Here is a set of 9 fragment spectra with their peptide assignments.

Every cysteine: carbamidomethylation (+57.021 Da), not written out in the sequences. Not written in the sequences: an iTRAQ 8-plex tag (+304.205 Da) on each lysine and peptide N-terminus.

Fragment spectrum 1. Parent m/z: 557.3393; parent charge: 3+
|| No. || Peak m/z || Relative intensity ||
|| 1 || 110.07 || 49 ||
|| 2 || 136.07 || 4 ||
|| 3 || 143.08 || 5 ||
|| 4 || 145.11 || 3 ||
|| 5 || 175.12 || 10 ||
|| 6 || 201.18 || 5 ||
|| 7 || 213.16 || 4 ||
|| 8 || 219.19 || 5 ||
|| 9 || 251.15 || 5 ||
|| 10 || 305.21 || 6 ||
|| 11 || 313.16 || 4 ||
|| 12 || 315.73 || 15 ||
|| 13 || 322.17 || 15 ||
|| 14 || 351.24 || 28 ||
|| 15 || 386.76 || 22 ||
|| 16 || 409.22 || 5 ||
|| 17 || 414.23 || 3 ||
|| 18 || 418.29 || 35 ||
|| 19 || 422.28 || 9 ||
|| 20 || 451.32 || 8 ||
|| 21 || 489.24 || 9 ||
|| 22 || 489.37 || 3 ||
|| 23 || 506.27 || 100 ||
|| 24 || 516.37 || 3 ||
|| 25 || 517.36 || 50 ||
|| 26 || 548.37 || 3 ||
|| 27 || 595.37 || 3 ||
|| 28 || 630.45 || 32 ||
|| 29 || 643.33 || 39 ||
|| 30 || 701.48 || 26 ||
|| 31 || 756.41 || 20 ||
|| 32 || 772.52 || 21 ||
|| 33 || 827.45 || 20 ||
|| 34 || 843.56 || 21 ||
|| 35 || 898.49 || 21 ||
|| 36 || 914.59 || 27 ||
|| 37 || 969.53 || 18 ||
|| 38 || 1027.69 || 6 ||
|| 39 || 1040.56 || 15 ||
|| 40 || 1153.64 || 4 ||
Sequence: LVLAAAALHPSFR (99%)
Theoretical neutral mass: 1668.9982 Da | Intensity explained: 84% | Bonds covered: 11 of 12
Annotated peaks: [(110.07, "imm H"), (143.08, "int AA"), (175.12, "y1"), (213.16, "int VL"), (251.15, "int LH"), (305.21, "whole tag"), (313.16, "y5-H2O(2+)"), (322.17, "y5(2+)"), (409.22, "y3"), (414.23, "y7(2+)"), (418.29, "b1"), (489.24, "y4-NH3"), (489.37, "a2"), (506.27, "y4"), (517.36, "b2"), (630.45, "b3"), (643.33, "y5"), (701.48, "b4"), (756.41, "y6"), (772.52, "b5"), (827.45, "y7"), (843.56, "b6"), (898.49, "y8"), (914.59, "b7"), (969.53, "y9"), (1027.69, "b8"), (1040.56, "y10"), (1153.64, "y11")]

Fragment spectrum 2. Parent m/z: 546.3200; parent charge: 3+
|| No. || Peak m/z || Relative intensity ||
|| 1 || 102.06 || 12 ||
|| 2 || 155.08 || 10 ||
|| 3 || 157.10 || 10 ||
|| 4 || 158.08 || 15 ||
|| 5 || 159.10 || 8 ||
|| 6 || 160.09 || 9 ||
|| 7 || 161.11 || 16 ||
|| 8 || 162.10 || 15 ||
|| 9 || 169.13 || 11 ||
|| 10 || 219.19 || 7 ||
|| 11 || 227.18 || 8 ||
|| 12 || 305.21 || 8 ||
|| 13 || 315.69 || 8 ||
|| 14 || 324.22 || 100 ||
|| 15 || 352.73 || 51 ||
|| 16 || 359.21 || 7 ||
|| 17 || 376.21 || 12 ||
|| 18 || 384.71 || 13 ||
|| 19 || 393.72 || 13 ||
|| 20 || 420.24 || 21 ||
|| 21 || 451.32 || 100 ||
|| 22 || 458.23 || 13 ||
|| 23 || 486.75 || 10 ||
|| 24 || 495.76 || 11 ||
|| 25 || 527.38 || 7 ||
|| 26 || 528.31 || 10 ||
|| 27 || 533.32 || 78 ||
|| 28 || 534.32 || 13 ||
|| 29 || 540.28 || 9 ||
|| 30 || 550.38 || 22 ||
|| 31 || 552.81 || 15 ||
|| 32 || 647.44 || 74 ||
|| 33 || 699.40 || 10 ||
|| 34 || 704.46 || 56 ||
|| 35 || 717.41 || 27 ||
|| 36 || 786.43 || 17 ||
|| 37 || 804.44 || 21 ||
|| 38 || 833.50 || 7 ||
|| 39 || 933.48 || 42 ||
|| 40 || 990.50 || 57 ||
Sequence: DLPSSEGPVK (99%)
Theoretical neutral mass: 1635.9293 Da | Intensity explained: 76% | Bonds covered: 8 of 9
Annotated peaks: [(102.06, "imm E"), (155.08, "int GP"), (305.21, "whole tag"), (324.22, "y3(2+)"), (352.73, "y4(2+)"), (420.24, "b1"), (451.32, "y1"), (533.32, "b2"), (550.38, "y2"), (552.81, "y8(2+)"), (647.44, "y3"), (699.40, "b4-H2O"), (704.46, "y4"), (717.41, "b4"), (786.43, "b5-H2O"), (804.44, "b5"), (833.50, "y5"), (933.48, "b6"), (990.50, "b7")]

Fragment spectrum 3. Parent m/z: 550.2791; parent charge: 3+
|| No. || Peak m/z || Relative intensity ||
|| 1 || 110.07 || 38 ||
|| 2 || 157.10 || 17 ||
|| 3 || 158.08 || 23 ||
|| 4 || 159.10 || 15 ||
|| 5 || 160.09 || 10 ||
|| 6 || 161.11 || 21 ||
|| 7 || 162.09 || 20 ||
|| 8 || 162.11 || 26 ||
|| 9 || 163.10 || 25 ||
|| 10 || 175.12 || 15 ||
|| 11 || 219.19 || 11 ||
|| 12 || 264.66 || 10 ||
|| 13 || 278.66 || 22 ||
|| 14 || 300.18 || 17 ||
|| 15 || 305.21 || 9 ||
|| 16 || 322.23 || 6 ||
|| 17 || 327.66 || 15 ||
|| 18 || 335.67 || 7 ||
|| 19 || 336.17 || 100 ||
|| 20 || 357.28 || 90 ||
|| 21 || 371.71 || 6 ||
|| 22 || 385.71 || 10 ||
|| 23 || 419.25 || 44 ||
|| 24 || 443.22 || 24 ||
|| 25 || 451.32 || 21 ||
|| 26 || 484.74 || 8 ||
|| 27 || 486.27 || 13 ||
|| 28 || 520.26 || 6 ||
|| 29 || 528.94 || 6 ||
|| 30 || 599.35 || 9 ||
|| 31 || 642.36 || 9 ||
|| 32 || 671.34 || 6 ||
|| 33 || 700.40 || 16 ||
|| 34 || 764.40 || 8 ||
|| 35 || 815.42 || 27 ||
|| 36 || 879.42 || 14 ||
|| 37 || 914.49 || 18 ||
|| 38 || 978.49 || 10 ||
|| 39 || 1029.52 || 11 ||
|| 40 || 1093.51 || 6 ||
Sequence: NHDVDTLM(+15.99)VER (99%)
Theoretical neutral mass: 1647.8193 Da | Intensity explained: 55% | Bonds covered: 6 of 10
Annotated peaks: [(110.07, "imm H"), (175.12, "y1"), (278.66, "b2(2+)"), (305.21, "whole tag"), (327.66, "b3-NH3(2+)"), (336.17, "b3(2+)"), (385.71, "b4(2+)"), (419.25, "b1"), (443.22, "b5(2+)"), (484.74, "b6-H2O(2+)"), (486.27, "y4-CH4SO"), (599.35, "y5-CH4SO"), (671.34, "b3"), (700.40, "y6-CH4SO"), (764.40, "y6"), (815.42, "y7-CH4SO"), (879.42, "y7"), (914.49, "y8-CH4SO"), (978.49, "y8"), (1029.52, "y9-CH4SO"), (1093.51, "y9")]

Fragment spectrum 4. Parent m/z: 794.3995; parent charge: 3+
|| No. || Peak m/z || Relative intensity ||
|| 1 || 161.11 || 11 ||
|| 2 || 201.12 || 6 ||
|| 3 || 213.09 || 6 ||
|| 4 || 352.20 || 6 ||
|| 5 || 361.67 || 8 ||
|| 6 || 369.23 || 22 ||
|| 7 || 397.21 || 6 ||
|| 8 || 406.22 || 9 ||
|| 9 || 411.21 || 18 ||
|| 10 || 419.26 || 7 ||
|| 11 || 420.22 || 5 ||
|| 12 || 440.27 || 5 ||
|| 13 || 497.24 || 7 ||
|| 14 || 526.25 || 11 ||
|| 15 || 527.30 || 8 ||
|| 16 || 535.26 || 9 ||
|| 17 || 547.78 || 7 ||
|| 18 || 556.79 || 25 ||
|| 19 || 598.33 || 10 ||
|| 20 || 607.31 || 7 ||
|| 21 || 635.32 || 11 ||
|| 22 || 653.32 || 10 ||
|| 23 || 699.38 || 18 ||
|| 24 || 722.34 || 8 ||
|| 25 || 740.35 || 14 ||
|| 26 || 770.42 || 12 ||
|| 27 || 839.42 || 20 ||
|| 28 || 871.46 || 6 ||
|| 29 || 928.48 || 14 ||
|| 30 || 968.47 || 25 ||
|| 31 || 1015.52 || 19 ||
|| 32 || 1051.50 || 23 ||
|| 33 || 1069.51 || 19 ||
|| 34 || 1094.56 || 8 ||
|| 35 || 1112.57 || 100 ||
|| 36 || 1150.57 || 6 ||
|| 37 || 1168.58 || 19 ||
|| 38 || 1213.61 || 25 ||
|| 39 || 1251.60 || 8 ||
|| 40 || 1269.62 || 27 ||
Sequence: NSM(+15.99)SVETVTPSGTATASAPPR (99%)
Theoretical neutral mass: 2380.1847 Da | Intensity explained: 83% | Bonds covered: 17 of 20
Annotated peaks: [(201.12, "int TV"), (352.20, "y3-NH3"), (369.23, "y3"), (419.26, "b1"), (440.27, "y4"), (527.30, "y5"), (547.78, "y12-H2O(2+)"), (556.79, "y12(2+)"), (598.33, "y6"), (607.31, "y13(2+)"), (635.32, "b3-H2O"), (653.32, "b3"), (699.38, "y7"), (722.34, "b4-H2O"), (740.35, "b4"), (770.42, "y8"), (839.42, "b5"), (871.46, "y9"), (928.48, "y10"), (968.47, "b6"), (1015.52, "y11"), (1051.50, "b7-H2O"), (1069.51, "b7"), (1094.56, "y12-H2O"), (1112.57, "y12"), (1150.57, "b8-H2O"), (1168.58, "b8"), (1213.61, "y13"), (1269.62, "b9")]

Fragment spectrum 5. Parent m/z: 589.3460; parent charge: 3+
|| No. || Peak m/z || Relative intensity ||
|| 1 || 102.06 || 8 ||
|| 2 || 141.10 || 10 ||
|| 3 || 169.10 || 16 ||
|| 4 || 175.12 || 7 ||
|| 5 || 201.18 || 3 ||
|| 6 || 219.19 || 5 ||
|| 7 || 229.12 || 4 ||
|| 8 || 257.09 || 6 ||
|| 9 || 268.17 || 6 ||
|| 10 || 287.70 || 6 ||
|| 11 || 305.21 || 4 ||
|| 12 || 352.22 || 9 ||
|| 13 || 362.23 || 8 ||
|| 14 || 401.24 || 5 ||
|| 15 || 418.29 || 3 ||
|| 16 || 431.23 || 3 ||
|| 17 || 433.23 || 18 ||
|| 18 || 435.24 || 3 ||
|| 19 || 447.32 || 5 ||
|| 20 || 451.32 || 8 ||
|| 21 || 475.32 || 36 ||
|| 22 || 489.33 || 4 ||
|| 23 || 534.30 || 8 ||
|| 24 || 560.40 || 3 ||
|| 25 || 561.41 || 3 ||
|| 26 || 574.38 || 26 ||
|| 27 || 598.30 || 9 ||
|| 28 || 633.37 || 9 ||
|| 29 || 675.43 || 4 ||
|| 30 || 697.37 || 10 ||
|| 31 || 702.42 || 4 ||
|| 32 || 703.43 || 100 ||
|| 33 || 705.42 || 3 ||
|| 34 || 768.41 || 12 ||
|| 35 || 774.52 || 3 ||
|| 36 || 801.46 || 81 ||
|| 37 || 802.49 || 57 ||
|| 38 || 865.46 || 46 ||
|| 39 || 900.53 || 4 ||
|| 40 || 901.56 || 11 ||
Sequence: GLVEVVPAVYLM(+15.99)R (99%)
Theoretical neutral mass: 1765.0115 Da | Intensity explained: 89% | Bonds covered: 11 of 12
Annotated peaks: [(102.06, "imm E"), (141.10, "int PA-CO"), (169.10, "int PA"), (175.12, "y1"), (229.12, "int VE"), (268.17, "int VPA"), (305.21, "whole tag"), (362.23, "b1"), (401.24, "y7-CH4SO(2+)"), (431.23, "int PAVY"), (433.23, "y7(2+)"), (435.24, "y3"), (447.32, "a2"), (475.32, "b2"), (534.30, "y4-CH4SO"), (574.38, "b3"), (598.30, "y4"), (633.37, "y5-CH4SO"), (675.43, "a4"), (697.37, "y5"), (703.43, "b4"), (768.41, "y6"), (801.46, "y7-CH4SO"), (802.49, "b5"), (865.46, "y7"), (900.53, "y8-CH4SO"), (901.56, "b6")]

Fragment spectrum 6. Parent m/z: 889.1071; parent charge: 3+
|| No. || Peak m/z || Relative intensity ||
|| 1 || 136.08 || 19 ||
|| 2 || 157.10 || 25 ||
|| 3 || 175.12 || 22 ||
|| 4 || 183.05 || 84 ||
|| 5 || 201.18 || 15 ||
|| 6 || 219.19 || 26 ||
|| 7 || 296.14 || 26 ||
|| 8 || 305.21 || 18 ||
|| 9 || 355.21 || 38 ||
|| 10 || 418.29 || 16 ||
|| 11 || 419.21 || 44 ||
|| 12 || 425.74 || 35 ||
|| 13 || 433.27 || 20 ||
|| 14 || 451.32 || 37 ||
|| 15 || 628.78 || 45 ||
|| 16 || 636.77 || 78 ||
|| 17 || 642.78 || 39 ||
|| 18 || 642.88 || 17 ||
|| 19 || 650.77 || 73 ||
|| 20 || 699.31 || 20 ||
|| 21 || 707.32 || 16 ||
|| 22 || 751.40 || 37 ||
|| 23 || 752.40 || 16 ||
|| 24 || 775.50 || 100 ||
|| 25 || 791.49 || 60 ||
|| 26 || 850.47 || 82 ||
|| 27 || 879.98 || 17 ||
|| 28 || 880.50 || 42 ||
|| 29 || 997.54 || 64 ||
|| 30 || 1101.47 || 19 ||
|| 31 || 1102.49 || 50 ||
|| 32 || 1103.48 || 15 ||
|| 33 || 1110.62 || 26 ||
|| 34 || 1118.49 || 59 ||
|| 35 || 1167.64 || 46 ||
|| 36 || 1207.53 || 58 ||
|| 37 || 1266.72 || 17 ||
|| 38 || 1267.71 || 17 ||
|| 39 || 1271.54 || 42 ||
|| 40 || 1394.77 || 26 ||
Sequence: QFGNVFIGVQPSFGYEGDPM(+15.99)R (99%)
Theoretical neutral mass: 2664.2949 Da | Intensity explained: 37% | Bonds covered: 10 of 20
Annotated peaks: [(136.08, "imm Y"), (175.12, "y1"), (305.21, "whole tag"), (355.21, "y3-CH4SO"), (419.21, "y3"), (433.27, "b1"), (751.40, "b4"), (850.47, "b5"), (997.54, "b6"), (1110.62, "b7"), (1167.64, "b8"), (1207.53, "y11-CH4SO"), (1266.72, "b9"), (1271.54, "y11"), (1394.77, "b10")]

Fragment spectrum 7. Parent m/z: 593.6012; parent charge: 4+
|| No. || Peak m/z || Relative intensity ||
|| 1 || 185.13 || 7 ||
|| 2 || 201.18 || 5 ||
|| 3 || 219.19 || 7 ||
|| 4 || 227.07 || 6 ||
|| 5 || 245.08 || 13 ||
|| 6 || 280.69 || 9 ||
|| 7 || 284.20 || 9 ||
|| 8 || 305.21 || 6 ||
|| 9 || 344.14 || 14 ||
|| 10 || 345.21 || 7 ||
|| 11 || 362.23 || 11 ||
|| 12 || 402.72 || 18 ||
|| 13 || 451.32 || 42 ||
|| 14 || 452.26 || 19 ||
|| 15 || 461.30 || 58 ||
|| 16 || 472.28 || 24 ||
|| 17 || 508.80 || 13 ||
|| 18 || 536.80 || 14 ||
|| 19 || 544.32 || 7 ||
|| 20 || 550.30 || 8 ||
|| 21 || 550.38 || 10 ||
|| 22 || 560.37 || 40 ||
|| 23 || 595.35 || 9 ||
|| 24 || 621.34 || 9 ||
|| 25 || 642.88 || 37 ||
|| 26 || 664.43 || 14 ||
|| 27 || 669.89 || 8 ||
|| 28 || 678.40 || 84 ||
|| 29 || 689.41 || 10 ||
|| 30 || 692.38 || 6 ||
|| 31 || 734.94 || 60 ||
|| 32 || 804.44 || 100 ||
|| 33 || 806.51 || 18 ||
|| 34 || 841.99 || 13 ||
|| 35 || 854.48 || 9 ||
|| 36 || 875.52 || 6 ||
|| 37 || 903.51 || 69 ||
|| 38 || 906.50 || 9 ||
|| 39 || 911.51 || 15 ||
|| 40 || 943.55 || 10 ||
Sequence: GVVEDVIAVLEHAANVK (99%)
Theoretical neutral mass: 2370.3732 Da | Intensity explained: 84% | Bonds covered: 13 of 16
Annotated peaks: [(185.13, "int IA"), (227.07, "int ED-H2O"), (245.08, "int ED"), (284.20, "int VIA"), (305.21, "whole tag"), (344.14, "int VED"), (362.23, "b1"), (451.32, "y1"), (461.30, "b2"), (472.28, "y6(2+)"), (536.80, "y7(2+)"), (550.38, "y2"), (560.37, "b3"), (642.88, "y9(2+)"), (664.43, "y3"), (669.89, "y10-NH3(2+)"), (678.40, "y10(2+)"), (689.41, "b4"), (734.94, "y11(2+)"), (804.44, "b5"), (841.99, "y13(2+)"), (854.48, "b14(2+)"), (875.52, "a6"), (903.51, "b6"), (906.50, "y14(2+)"), (911.51, "b15(2+)"), (943.55, "y6")]

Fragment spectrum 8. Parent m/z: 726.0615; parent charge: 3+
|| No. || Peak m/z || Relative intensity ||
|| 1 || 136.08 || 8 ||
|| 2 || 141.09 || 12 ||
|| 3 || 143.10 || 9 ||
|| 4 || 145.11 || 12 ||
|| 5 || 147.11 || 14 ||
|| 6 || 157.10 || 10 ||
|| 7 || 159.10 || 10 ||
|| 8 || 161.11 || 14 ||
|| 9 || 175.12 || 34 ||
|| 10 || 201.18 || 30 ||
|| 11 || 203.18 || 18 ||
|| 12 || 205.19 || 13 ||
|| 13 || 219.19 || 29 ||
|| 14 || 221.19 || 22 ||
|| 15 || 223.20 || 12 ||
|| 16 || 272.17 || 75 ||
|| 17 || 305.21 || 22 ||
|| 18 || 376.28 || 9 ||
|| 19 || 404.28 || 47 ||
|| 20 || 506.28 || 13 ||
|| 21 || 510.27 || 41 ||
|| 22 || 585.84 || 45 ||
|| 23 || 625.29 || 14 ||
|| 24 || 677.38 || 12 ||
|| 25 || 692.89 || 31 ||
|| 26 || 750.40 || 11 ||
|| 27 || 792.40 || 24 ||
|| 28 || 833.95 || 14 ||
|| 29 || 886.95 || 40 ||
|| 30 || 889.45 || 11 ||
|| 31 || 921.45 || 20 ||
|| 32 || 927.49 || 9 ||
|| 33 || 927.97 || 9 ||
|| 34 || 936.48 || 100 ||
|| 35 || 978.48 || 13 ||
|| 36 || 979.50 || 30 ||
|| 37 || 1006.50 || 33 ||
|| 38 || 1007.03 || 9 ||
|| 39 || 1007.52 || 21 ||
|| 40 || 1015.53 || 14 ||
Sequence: VGTDDVDLKDTAYR (99%)
Theoretical neutral mass: 2175.1633 Da | Intensity explained: 40% | Bonds covered: 7 of 13
Annotated peaks: [(136.08, "imm Y"), (175.12, "y1"), (376.28, "a1"), (404.28, "b1"), (510.27, "y4"), (585.84, "y7(2+)"), (625.29, "y5"), (677.38, "b4"), (692.89, "y9(2+)"), (750.40, "y10(2+)"), (792.40, "b5"), (833.95, "b10(2+)"), (886.95, "y13(2+)"), (1006.50, "b7")]

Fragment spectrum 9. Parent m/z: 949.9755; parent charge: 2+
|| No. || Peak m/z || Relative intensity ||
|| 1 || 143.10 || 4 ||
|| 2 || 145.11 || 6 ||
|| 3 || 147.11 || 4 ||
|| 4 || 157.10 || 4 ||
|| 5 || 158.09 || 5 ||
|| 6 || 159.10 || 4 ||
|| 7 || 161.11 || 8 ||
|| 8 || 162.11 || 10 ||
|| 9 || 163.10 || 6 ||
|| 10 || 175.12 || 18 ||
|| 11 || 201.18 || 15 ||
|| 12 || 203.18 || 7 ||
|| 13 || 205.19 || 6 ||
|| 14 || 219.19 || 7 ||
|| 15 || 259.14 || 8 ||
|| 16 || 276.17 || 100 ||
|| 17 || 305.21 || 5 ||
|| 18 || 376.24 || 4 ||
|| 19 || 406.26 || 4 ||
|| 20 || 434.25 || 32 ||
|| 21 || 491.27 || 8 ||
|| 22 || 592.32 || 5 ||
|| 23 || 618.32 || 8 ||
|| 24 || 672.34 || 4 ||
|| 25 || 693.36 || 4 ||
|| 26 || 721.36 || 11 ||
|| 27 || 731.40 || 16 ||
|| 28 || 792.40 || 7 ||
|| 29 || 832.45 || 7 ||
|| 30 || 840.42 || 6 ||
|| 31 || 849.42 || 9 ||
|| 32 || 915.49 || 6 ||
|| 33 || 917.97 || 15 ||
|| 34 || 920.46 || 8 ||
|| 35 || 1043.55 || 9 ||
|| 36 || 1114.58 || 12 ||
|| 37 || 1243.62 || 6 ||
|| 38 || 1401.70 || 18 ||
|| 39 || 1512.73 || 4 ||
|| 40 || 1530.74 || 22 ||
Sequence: EGTEAGAM(+15.99)TLGGLDTR (99%)
Theoretical neutral mass: 1897.9358 Da | Intensity explained: 72% | Bonds covered: 12 of 15
Annotated peaks: [(158.09, "y1-NH3"), (175.12, "y1"), (259.14, "y2-NH3"), (276.17, "y2"), (305.21, "whole tag"), (406.26, "a1"), (434.25, "b1"), (491.27, "b2"), (592.32, "b3"), (618.32, "y6"), (721.36, "b4"), (731.40, "y7"), (792.40, "b5"), (832.45, "y8"), (849.42, "b6"), (915.49, "y9-CH4SO"), (917.97, "prec-CH4SO(2+)"), (920.46, "b7"), (1043.55, "y11-CH4SO"), (1114.58, "y12-CH4SO"), (1243.62, "y13-CH4SO"), (1401.70, "y15-CH4SO")]

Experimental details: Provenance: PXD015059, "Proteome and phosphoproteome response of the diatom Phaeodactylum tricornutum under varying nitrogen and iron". The sample was obtained from Phaeodactylum tricornutum. Trypsin digestion, iTRAQ 8-plex labelling, fractionation, IMAC phosphopeptide enrichment for phospho runs, LC-MS/MS on LTQ Orbitrap Velos or Velos Pro. The proteins had been digested by trypsin. For these measurements the instrument was LTQ Orbitrap Velos.